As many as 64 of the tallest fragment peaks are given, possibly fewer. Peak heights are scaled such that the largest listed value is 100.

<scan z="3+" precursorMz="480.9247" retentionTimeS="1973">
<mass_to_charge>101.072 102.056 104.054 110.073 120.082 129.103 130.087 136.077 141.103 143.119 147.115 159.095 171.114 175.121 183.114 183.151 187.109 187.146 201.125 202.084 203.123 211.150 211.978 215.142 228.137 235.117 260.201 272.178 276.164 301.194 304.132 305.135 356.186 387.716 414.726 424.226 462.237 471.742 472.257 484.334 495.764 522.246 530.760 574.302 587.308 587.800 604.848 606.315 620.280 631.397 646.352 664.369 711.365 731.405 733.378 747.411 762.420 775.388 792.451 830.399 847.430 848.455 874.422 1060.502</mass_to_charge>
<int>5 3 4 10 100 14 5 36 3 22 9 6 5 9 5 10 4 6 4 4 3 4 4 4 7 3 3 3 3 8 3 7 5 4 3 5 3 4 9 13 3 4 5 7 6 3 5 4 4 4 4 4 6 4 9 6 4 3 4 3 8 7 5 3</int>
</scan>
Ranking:
#1 GIPLWYHSQSPR [good, 90%]
Molecular formula: C67H97N19O17
Precursor error: +14.8 ppm
Share of listed intensity explained: 29%
Backbone bonds with an ion: 8 of 11
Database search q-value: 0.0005
Observed mass: 1439.752 Da
Annotation:
101.072 → immonium Q
110.073 → immonium H
136.077 → immonium Y
143.119 → a2
159.095 → immonium W
171.114 → b2
175.121 → y1
272.178 → y2
356.186 → y6++
522.246 → y8-NH3++
530.760 → y8++
574.302 → y5
587.308 → y9++
711.365 → y6
874.422 → y7
1060.502 → y8

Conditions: The sample analysed here came from Homo sapiens. Sample conditions: strain: HK-2; material: cells. Peptides were produced with trypsin as the protease. Note that the data were acquired on Q Exactive with HCD fragmentation.